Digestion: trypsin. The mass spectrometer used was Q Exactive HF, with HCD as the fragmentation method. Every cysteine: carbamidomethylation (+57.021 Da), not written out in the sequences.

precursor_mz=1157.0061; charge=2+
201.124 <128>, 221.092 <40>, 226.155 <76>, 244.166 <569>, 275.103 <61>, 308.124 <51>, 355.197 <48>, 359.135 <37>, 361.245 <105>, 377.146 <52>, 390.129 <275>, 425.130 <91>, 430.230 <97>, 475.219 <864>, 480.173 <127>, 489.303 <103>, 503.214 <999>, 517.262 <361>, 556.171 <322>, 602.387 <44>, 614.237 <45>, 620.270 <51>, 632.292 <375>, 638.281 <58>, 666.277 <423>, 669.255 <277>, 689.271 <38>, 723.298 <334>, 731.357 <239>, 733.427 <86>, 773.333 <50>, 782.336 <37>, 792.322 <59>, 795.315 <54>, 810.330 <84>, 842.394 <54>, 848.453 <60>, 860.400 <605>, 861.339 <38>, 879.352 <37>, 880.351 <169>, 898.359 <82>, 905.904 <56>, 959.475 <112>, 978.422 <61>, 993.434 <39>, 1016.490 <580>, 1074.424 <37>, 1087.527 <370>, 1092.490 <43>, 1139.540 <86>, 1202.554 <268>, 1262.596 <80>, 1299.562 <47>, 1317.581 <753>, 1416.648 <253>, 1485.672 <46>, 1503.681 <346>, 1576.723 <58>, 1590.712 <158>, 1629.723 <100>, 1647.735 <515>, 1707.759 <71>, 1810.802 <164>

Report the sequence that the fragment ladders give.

A precursor at m/z 1157.0061 with charge 2+ means a neutral mass of 2311.998 Da.

y series | from C-terminus | start H2O + H+ (19.018):
y2 244.166: +225.148 = possibly K + P (order not shown)
y? 430.230: +186.064 = possibly W, or A + D, or E + G (order not shown)
y? 517.262: +87.032 = S
y? 632.292: +115.030 = D
y? 731.357: +99.065 = V
y? 860.400: +129.043 = E
y? 959.475: +99.075 = V
y? 1016.490: +57.015 = G
y? 1087.527: +71.037 = A
y? 1202.554: +115.027 = D
y? 1317.581: +115.027 = D
y? 1416.648: +99.067 = V
y? 1503.681: +87.033 = S
y? 1590.712: +87.031 = S
y? 1647.735: +57.023 = G
y? 1810.802: +163.067 = Y
From the last y ion up to MH+: 502.20 = an unread stretch

b ladder from the N-terminus, baseline proton = 1.007:
b? 275.103: +274.096 = an unread stretch
b? 390.129: +115.026 = D
b? 503.214: +113.085 = L/I
b? 666.277: +163.063 = Y
b? 723.298: +57.021 = G
b? 810.330: +87.032 = S

The steps fix [274.096 Da]DLYGSSVDDAGVEVDS[186.064 Da][225.148 Da], where a mass stands for residues that they leave open. L is written for L/I.

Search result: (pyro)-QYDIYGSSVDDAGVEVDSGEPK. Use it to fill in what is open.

274.096 = (pyro)-QY (calculated 274.095)
186.064 = GE (calculated 186.064)
225.148 = PK (calculated 225.148)
Its calculated mass is 2311.997 Da, and the precursor gives 2311.998.

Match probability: 99%
Assignments:
- y2 +PK, 244.17
- y4 +GE, 430.23
- y5 +S, 517.26
- y6 +D, 632.29
- y7 +V, 731.36
- y8 +E, 860.40
- y9 +V, 959.48
- y10 +G, 1016.49
- y11 +A, 1087.53
- y12 +D, 1202.55
- y13 +D, 1317.58
- y14 +V, 1416.65
- y15 +S, 1503.68
- y16 +S, 1590.71
- y17 +G, 1647.74
- y18 +Y, 1810.80
- y18++, 905.90
- b2 +(pyro)-QY, 275.10
- b3 +D, 390.13
- b4 +I, 503.21
- b5 +Y, 666.28
- b6 +G, 723.30
- b7 +S, 810.33
- y2-H2O, 226.16
- y3-H2O, 355.20
- y8-H2O, 842.39
- y13-H2O, 1299.56
- y15-H2O, 1485.67
- y17-H2O, 1629.72
- y21-H2O++, 1092.49
- b7-H2O, 792.32
- b8-H2O, 879.35
- b9-H2O, 978.42
- a4, 475.22
- a5, 638.28
- a7, 782.34
- YG internal, 221.09
- YGS internal, 308.12